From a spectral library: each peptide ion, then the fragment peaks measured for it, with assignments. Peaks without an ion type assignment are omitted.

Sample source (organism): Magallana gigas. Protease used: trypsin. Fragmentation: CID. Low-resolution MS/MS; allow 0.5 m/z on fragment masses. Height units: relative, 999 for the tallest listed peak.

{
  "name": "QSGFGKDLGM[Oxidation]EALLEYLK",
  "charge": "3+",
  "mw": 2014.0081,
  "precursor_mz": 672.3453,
  "ms2": [[900.8,999,"y16^2"],[778.4,683,"y6"],[575.2,629,"b11-H2O^2 or b11-NH3^2"],[798.7,545,"y14^2"],[849.4,504,"y7"],[665.4,387,"y5"],[552.3,376,"y4"],[610.4,344,"b12-H2O^2"],[423.3,278,"y3"],[978.5,245,"y8"],[935.1,225,"b17^2 or y17-H2O^2"],[816.3,216,"b8-NH3"],[619.4,195,"b12^2"],[779.4,176,"y6 13C"],[815.3,161,"b8-H2O"],[648.4,155,"y11^2 or y5-NH3"],[760.5,148,"y6-H2O"],[732.2,147,"b14^2"]]
}
Probability: 0.99

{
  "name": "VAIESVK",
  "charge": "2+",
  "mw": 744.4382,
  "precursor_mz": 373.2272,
  "ms2": [[575.4,999,"y5"],[171.1,220,"b2"],[646.4,174,"y6"],[462.4,115,"y4"],[143.1,95,"a2"],[576.4,48,"y5 13C"],[364.1,39,"prec-H2O^2"],[288.2,27,"y5^2"],[333.3,21,"y3"],[284.2,12,"b3"]]
}
Probability: 0.99